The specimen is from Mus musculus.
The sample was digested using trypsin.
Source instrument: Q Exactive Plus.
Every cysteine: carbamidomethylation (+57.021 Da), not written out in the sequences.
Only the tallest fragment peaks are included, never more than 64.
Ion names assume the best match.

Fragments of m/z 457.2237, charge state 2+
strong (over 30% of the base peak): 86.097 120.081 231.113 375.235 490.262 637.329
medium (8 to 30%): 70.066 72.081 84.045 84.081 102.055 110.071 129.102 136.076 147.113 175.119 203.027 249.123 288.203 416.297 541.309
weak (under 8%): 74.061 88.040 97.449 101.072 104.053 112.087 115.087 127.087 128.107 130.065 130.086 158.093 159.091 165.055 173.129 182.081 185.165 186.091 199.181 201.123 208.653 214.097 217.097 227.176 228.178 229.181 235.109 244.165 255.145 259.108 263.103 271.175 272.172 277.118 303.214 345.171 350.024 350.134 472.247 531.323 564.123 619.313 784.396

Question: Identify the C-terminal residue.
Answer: R (arginine).

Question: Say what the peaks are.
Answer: 120.081 = F immonium | 86.097 = L/I immonium | 490.262 = y4 | 375.235 = y3 | 637.329 = y5 | 249.123 = a2 | 175.119 = y1 | 288.203 = y2 | 102.055 = a1 | 84.045 = E-H2O immonium | 263.103 = int. FD | 259.108 = b2-H2O | 235.109 = int. FD-CO | 472.247 = y4-H2O | 173.129 = int. SI-CO | 201.123 = int. SI | 277.118 = b2 | 112.087 = R-NH3 immonium | 158.093 = y1-NH3 | 88.040 = D immonium | 271.175 = y2-NH3 | 350.134 = int. FDS | 619.313 = y5-H2O | 784.396 = y6

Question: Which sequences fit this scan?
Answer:
* EFFDSIR: 99%

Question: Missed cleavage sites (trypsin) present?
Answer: The peptide contains none.

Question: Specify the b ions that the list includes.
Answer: b2.